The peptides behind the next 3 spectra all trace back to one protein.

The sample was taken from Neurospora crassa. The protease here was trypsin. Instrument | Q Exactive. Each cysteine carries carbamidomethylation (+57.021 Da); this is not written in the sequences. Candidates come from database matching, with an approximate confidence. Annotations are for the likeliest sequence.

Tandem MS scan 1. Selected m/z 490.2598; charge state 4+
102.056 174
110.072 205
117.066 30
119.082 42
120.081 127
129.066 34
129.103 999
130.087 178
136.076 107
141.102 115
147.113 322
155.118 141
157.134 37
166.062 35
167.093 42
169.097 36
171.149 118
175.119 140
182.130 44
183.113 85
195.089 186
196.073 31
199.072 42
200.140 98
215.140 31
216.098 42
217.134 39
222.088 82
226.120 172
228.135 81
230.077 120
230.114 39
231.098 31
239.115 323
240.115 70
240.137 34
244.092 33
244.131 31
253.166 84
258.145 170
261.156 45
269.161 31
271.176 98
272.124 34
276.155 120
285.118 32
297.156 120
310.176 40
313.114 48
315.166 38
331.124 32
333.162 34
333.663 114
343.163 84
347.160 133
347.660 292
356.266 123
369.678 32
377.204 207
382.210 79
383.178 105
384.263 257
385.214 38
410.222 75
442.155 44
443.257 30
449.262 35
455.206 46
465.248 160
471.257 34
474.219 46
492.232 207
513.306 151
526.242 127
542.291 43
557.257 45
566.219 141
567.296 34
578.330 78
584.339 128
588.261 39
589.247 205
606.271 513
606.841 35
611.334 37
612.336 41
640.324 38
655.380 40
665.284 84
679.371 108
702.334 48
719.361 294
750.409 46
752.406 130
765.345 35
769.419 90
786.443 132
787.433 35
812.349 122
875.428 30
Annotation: 147.113 y1 +K, 276.155 y2 +E, 377.204 y3 +T, 492.232 y4 +D, 606.271 y5 +N, 719.361 y6 +L, 200.140 b2 +KA, 271.176 b3 +A, 384.263 b4 +I, 513.306 b5 +E, 584.339 b6 +A, 655.380 b7 +A, 769.419 b8 +N, 385.214 b8^2, 449.262 b9^2 +K, 542.291 b11^2 +AD, 129.103 y1-18, 130.087 y1-17, 258.145 y2-18, 474.219 y4-18, 588.261 y5-18, 589.247 y5-17, 702.334 y6-17, 182.130 b2-18, 183.113 b2-17, 253.166 b3-18, 752.406 b8-17, 611.334 b13-18^2, 356.266 a4, 244.092 ADG internal, 272.124 EAA internal, 313.114 NDT-18 internal, 315.166 KAD internal, 331.124 NDT internal, 343.163 LND internal, 102.056 immonium E
Candidates:
  KAAIEAANKADGVLNDTEK	very high

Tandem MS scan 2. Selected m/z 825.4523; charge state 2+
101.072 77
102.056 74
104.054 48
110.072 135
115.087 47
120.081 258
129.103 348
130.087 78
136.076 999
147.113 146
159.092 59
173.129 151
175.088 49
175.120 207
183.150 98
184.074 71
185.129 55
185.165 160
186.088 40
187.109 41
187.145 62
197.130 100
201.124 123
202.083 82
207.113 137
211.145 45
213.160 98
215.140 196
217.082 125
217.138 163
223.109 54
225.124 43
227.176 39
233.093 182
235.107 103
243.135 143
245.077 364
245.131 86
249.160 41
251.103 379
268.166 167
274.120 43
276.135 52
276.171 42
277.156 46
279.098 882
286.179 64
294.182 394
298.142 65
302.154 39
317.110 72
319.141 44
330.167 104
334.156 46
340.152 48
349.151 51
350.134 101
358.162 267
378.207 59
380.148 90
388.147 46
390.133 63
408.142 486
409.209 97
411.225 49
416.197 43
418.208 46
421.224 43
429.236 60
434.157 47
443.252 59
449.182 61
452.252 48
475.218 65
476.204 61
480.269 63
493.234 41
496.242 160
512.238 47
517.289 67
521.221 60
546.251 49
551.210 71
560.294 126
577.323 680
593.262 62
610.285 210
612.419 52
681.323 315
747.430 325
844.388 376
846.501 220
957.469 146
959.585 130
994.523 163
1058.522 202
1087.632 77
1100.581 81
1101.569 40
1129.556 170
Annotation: 175.120 y1 +R, 480.269 y4 +PAH, 577.323 y5 +P, 747.430 y7 +GI, 846.501 y8 +V, 959.585 y9 +L, 1087.632 y10 +Q, 245.131 b2 +ML, 302.154 b3 +G, 416.197 b4 +N, 560.294 y5-17, 217.138 a2, 101.072 immonium Q, 104.054 immonium M, 110.072 immonium H, 120.081 immonium F
Candidates:
  MLGNFQLVGIPPAHR	very high

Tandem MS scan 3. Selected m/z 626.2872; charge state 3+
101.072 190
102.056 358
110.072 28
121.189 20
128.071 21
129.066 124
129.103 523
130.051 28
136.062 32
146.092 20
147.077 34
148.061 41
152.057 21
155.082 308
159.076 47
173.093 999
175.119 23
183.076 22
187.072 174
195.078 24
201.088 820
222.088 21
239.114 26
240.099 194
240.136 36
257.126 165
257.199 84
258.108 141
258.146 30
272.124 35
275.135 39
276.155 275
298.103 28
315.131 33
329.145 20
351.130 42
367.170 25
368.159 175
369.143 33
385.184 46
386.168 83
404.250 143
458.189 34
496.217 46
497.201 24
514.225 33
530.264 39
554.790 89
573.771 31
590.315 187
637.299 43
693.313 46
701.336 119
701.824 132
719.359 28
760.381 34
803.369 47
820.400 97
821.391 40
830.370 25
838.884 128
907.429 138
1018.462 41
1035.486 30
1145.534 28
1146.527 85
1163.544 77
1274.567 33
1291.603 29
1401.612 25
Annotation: 148.061 y1 +E, 276.155 y2 +K, 404.250 y3 +K, 590.315 y5 +GE, 719.359 y6 +E, 820.400 y7 +T, 907.429 y8 +S, 1035.486 y9 +Q, 1163.544 y10 +Q, 1291.603 y11 +Q, 803.369 y14^2 +GEQ, 838.884 y15^2 +A, 201.088 b2 +AE, 272.124 b3 +A, 329.145 b4 +G, 458.189 b5 +E, 130.051 y1-18, 258.146 y2-18, 701.336 y6-18, 1018.462 y9-17, 1145.534 y10-18, 1146.527 y10-17, 573.771 y10-17^2, 1274.567 y11-17, 637.299 y11-18^2, 701.824 y12-17^2, 830.370 y15-17^2, 183.076 b2-18, 173.093 a2, 129.066 AG internal, 159.076 GE-28 internal, 187.072 GE internal, 240.099 EQ-18 internal, 257.126 QQ internal, 257.199 KK internal, 258.108 EQ internal, 315.131 GEQ internal, 368.159 EQQ-18 internal, 385.184 QQQ internal, 386.168 EQQ internal, 514.225 EQQQ internal, 101.072 immonium Q, 102.056 immonium E
Candidates:
  AEAGEQQQQSTEGEKKE	very high

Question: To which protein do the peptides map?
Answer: Iron-sulfur cluster biogenesis chaperone, mitochondrial (hsp70-5, Q7RVX2).

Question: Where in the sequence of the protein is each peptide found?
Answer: MLGNFQLVGIPPAHR (491-505), KAAIEAANKADGVLNDTEK (568-586), AEAGEQQQQSTEGEKKE (652-668).

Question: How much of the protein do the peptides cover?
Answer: 8%, that is 51 of 668 residues.